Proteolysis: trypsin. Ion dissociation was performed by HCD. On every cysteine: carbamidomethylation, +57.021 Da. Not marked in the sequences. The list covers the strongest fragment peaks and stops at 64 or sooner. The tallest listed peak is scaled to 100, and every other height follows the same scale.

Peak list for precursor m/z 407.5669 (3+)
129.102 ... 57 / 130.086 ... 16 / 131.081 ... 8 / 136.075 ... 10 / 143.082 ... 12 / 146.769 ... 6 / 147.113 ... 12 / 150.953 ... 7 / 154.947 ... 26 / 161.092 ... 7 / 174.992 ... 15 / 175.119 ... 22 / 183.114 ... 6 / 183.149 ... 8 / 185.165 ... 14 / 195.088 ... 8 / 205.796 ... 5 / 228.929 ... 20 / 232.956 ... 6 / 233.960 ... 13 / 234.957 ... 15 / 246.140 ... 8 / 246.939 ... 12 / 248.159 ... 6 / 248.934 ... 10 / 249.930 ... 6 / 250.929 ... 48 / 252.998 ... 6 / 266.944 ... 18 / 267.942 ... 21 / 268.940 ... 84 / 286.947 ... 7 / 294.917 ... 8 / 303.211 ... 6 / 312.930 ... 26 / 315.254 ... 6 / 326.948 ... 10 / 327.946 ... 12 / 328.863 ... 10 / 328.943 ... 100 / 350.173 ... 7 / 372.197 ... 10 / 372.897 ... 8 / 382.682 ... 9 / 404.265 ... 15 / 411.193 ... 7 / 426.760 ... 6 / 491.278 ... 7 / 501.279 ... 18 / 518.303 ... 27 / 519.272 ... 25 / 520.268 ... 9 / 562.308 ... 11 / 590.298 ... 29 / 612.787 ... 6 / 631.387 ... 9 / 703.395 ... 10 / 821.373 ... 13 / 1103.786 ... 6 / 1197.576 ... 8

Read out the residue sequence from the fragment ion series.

The precursor sits at m/z 407.5669 with charge 3+, so the neutral mass is 1219.679 Da.

y ions read from the C-terminal end; the starting point is water plus a proton (19.018):
y1 175.119: +156.101 = R
y2 303.211: +128.092 = K
y3 404.265: +101.054 = T
y4 518.303: +114.038 = N
y5 631.387: +113.084 = L/I
From the end of the y ladder to the whole peptide (MH+): 589.30 = an unread stretch

From the N-terminus, the b series, with one proton (1.007) as its origin:
b(n) 372.197: +371.190 = an unread stretch
b(n) 519.272: +147.075 = F
b(n) 590.298: +71.026 = A
b(n) 703.395: +113.097 = L/I

Combined: <371.190>FALNTKR. These steps give only the mass of each gap. Mass does not tell L from I, so L stands for either.

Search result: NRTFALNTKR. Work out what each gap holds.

NRT accounts for the 371.190 gap (calc. 371.192).
Its calculated mass is 1219.679 Da, and the precursor gives 1219.679.

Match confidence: confident, 99%
Peak identities: 175.12: y1+, 303.21: y2+, 372.20: b3+, 404.27: y3+, 501.28: y4-NH3+, 518.30: y4+, 519.27: b4+, 562.31: a5+, 590.30: b5+, 631.39: y5+, 703.40: b6+